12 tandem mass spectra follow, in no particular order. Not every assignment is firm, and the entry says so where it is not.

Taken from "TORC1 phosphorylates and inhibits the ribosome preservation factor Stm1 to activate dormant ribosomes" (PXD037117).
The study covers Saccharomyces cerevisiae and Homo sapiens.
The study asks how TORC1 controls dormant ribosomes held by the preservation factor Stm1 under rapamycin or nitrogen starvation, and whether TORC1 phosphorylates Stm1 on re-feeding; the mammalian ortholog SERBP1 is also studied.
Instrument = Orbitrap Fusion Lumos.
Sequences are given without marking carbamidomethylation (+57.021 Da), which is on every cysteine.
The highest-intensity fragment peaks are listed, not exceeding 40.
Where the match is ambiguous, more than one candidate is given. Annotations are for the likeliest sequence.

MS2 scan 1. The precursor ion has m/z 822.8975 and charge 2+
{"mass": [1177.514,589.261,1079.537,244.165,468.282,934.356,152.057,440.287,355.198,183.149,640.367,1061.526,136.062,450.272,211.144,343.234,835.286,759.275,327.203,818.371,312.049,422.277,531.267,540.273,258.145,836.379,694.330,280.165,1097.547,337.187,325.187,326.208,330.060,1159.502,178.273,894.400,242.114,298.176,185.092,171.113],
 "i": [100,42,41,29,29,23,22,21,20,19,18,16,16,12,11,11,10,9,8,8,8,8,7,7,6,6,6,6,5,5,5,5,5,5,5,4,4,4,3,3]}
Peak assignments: {"b2": 171.113, "internal-PI-CO": 183.149, "internal-SP": 185.092, "internal-PI": 211.144, "internal-GSP": 242.114, "y2": 244.165, "b3": 258.145, "internal-SPI-H2O": 280.165, "internal-SPI": 298.176, "y3-NH3": 326.208, "a4": 327.203, "b4-H2O": 337.187, "y3": 343.234, "b4": 355.198, "a5": 440.287, "b5-H2O": 450.272, "b5": 468.282, "y11-H3PO4++": 540.273, "y11++": 589.261, "y6": 640.367, "y13++": 694.330, "y8": 894.400, "y11-H3PO4": 1079.537, "y11-H2O": 1159.502, "y11": 1177.514}
First choice: LGSPIPGESS[Phospho]PAEVPK
Certainty: more likely than not, 75%
Alternatives: LGSPIPGES[Phospho]SPAEVPK, less likely, 25%

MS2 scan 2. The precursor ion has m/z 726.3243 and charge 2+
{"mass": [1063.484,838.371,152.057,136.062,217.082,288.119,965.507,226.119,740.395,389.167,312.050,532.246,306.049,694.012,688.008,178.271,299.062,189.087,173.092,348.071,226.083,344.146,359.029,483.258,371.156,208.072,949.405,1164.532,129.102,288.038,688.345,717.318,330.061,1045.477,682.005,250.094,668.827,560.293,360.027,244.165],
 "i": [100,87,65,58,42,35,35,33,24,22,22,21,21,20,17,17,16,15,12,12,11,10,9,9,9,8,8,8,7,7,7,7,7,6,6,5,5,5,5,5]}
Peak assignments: no assignments
First choice: no reliable match

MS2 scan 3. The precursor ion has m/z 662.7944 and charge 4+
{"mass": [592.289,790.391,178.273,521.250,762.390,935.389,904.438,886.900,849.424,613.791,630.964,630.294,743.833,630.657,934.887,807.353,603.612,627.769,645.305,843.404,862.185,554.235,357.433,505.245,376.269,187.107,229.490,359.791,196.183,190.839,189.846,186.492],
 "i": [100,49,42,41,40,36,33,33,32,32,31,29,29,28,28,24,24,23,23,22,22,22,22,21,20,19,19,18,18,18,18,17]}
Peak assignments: no assignments
First choice: unknown

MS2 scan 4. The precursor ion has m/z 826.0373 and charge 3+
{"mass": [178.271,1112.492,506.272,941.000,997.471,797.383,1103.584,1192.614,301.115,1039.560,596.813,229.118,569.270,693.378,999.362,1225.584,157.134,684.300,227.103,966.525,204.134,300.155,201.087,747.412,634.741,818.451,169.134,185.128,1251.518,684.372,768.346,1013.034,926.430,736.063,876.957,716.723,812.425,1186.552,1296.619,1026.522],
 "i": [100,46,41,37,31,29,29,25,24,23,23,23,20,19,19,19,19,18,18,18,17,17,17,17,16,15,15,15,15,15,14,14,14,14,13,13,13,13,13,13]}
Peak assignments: no assignments
First choice: no confident match

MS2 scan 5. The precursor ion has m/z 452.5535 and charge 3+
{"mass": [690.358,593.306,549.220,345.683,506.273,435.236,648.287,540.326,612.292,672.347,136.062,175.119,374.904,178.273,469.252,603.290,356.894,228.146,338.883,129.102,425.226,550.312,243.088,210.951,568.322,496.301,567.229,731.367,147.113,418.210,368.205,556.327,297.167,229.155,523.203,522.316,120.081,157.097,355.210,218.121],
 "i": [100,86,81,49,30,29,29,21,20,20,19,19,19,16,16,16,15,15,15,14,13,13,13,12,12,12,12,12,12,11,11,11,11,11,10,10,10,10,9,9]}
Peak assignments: {"y1": 175.119, "y3++": 218.121, "b2": 228.146, "y6++": 345.683, "b4-H3PO4": 368.205, "y3-NH3": 418.210, "y3": 435.236, "b5-H3PO4": 469.252, "y4": 506.273, "b5-H2O": 549.220, "b5": 567.229, "b6-H3PO4": 568.322, "y5": 593.306, "b6-H2O": 648.287, "y6-H2O": 672.347, "y6": 690.358}
First choice: RAS[Phospho]ATVPSAPYR
Certainty: almost certain, 98%
Mods: phosphorylation on S3
Precursor mass error: -0.6 ppm
Bond coverage: 7 of 11

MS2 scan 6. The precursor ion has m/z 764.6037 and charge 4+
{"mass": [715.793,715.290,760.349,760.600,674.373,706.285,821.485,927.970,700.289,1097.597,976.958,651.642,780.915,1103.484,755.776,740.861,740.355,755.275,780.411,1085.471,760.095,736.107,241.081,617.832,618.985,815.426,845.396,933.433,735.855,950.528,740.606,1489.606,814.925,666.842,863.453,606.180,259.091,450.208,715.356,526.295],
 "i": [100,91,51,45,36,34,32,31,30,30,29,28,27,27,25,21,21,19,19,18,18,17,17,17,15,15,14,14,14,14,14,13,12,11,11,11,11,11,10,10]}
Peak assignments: no assignments
First choice: unassigned

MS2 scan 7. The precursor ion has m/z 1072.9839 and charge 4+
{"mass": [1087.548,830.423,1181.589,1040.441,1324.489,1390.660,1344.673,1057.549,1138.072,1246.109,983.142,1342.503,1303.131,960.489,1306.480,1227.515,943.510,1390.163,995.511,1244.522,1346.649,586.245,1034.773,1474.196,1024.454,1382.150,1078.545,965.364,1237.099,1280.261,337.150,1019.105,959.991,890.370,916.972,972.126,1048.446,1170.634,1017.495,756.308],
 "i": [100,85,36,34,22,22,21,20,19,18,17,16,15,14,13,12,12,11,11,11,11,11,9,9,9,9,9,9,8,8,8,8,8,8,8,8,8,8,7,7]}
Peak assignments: no assignments
First choice: unassigned

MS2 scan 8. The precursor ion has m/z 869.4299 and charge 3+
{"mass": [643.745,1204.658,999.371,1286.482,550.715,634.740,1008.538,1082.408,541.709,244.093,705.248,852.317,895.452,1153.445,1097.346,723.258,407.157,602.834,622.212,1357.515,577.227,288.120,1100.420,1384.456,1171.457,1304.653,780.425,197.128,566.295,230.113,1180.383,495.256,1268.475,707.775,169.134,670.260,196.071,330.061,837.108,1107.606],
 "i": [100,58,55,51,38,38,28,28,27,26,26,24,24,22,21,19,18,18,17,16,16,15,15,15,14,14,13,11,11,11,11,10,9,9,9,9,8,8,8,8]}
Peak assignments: no assignments
First choice: unassigned

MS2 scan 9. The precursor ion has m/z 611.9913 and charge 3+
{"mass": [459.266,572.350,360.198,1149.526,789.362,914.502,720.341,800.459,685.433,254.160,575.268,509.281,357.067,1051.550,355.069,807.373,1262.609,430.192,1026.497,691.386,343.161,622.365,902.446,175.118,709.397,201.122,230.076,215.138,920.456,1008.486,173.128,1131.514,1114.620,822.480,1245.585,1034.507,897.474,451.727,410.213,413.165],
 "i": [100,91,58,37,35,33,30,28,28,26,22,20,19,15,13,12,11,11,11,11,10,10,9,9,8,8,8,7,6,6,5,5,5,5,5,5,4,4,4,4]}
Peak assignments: {"internal-LS-CO": 173.128, "y1": 175.118, "internal-LS": 201.122, "internal-ND": 230.076, "b2": 254.160, "internal-LND": 343.161, "y3": 360.198, "b4-H3PO4": 410.213, "internal-SLND": 430.192, "b8-H2O++": 451.727, "y4": 459.266, "b5-H3PO4": 509.281, "y5": 572.350, "b10++": 575.268, "b6-H3PO4": 622.365, "y6": 685.433, "b7-H3PO4": 709.397, "b6": 720.341, "b7-H2O": 789.362, "y7": 800.459, "b7": 807.373, "b8-H3PO4": 822.480, "y8-NH3": 897.474, "b8-H2O": 902.446, "y8": 914.502, "b8": 920.456, "b9": 1034.507, "b10-H3PO4": 1051.550, "y10": 1114.620, "b10-H2O": 1131.514, "b10": 1149.526, "b11-NH3": 1245.585, "b11": 1262.609}
First choice: RPSS[Phospho]VLSLNDLLVGQR
Certainty: about even, 50%
Alternatives: RPS[Phospho]SVLSLNDLLVGQR, about even, 45%

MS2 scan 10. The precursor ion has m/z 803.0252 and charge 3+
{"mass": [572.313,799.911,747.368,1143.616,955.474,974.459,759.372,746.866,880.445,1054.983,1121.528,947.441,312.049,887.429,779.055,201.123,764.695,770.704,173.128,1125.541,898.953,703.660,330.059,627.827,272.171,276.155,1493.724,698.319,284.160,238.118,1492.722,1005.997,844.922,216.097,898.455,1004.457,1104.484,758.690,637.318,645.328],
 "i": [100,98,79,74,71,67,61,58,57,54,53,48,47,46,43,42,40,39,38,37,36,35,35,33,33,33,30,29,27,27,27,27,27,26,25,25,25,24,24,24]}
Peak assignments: no assignments
First choice: no peptide assigned

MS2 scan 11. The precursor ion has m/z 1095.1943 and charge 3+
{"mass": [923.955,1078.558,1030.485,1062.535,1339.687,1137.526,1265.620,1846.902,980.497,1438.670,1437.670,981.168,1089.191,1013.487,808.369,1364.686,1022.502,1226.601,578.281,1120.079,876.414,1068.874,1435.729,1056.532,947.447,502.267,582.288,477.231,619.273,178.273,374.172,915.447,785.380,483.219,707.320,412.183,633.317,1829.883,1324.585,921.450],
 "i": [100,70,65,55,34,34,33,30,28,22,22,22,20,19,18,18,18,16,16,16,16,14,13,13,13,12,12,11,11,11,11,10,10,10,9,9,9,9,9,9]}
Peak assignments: {"internal-PFE": 374.172, "internal-PANE": 412.183, "y4": 477.231, "internal-PANEA": 483.219, "internal-PFEK": 502.267, "y5": 578.281, "internal-PANEAV": 582.288, "b6": 619.273, "y11++": 633.317, "y6": 707.320, "y7": 808.369, "b8": 876.414, "y17-NH3++": 915.447, "y8": 921.450, "y17++": 923.955, "b9": 947.447, "y18++": 980.497, "y27+++": 1013.487, "y9": 1022.502, "b10-H3PO4": 1030.485, "parent-H3PO4+++": 1062.535, "y20++": 1078.558, "parent-H2O+++": 1089.191, "y21-H3PO4++": 1120.079, "y10": 1137.526, "b12-H3PO4": 1226.601, "y11": 1265.620, "b12": 1324.585, "b13-H3PO4": 1339.687, "y12": 1364.686, "y13": 1435.729, "b13": 1437.670, "b13 isotope": 1438.670, "y17-NH3": 1829.883, "y17": 1846.902}
First choice: SGTPFEKEAT[Phospho]PVLPANEAVKDTLTETSNEK
Certainty: almost certain, 99%
Mods: phosphorylation on T10
Precursor mass error: +2.0 ppm
Bond coverage: 17 of 29

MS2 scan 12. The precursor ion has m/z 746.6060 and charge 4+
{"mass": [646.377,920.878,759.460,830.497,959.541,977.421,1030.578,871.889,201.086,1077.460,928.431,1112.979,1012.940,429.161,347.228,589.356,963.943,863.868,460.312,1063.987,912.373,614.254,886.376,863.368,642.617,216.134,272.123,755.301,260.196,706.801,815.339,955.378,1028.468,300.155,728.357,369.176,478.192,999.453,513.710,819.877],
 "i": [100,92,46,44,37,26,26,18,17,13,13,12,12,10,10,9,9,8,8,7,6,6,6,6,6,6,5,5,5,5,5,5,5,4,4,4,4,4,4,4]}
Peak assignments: {"internal-AE": 201.086, "b2": 216.134, "y2": 260.196, "internal-AEA": 272.123, "internal-DIA": 300.155, "y3": 347.228, "internal-PTDD": 429.161, "y4": 460.312, "b9++": 478.192, "b10++": 513.710, "y5": 589.356, "b17+++": 614.254, "y6": 646.377, "b13++": 706.801, "b8-H3PO4": 728.357, "b7": 755.301, "y7": 759.460, "y8": 830.497, "b16++": 863.368, "b16++ isotope": 863.868, "b17-H3PO4++": 871.889, "b17-NH3++": 912.373, "b17++": 920.878, "b10-H3PO4": 928.431, "b9": 955.378, "y9": 959.541, "b19-H3PO4++": 963.943, "b18++": 977.421, "b19++": 1012.940, "b20-H3PO4++": 1028.468, "y10": 1030.578, "b21-H3PO4++": 1063.987, "b20++": 1077.460, "b21++": 1112.979}
First choice: SKS[Phospho]VSADAEAEKEPTDDIAEALGELSLK
Certainty: about even, 55%
Alternatives: SKSVS[Phospho]ADAEAEKEPTDDIAEALGELSLK, about even, 40%